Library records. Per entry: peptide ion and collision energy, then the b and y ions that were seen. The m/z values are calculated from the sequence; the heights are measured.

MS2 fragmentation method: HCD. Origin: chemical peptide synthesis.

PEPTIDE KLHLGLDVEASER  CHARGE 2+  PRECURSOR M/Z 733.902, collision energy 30
175.119	125 (y1)
242.186	62 (b2)
379.245	156 (b3)
462.231	94 (y4)
492.329	219 (b4)
591.273	62 (y5)
613.312	1000 (y11²⁺)
662.435	31 (b6)
669.854	156 (y12²⁺)
690.342	219 (y6)
777.462	62 (b7)
805.369	156 (y7)
918.453	94 (y8)
975.474	844 (y9)
1005.573	31 (b9)
1088.558	500 (y10)
1225.617	156 (y11)
1338.701	31 (y12)

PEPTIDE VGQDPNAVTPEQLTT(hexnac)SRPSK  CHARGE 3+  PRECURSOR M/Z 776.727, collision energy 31
147.113	20 (y1)
157.097	170 (b2)
285.156	460 (b3)
331.198	240 (y3)
400.183	1000 (b4)
487.299	90 (y4)
497.235	290 (b5)
574.331	160 (y5)
611.278	120 (b6)
682.315	420 (b7)
723.875	60 (y11²⁺)
774.399	70 (y12²⁺)
781.384	490 (b8)
823.933	30 (y13²⁺)
878.458	80 (y6)
882.432	360 (b9)
965.000	420 (y16²⁺)
979.505	190 (y7)
999.492	60 (b17²⁺)
1022.513	90 (y17²⁺)
1092.589	120 (y8)
1108.527	40 (b11)
1220.648	30 (y9)
1349.670	70 (b13)
1446.743	250 (y11)
1547.791	70 (y12)

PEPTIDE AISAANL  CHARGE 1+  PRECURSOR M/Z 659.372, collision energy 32
132.102	35 (y1)
185.128	982 (b2)
246.145	912 (y2)
272.160	1000 (b3)
317.182	333 (y3)
343.198	842 (b4)
388.219	88 (y4)
414.235	579 (b5)
475.251	123 (y5)
528.278	211 (b6)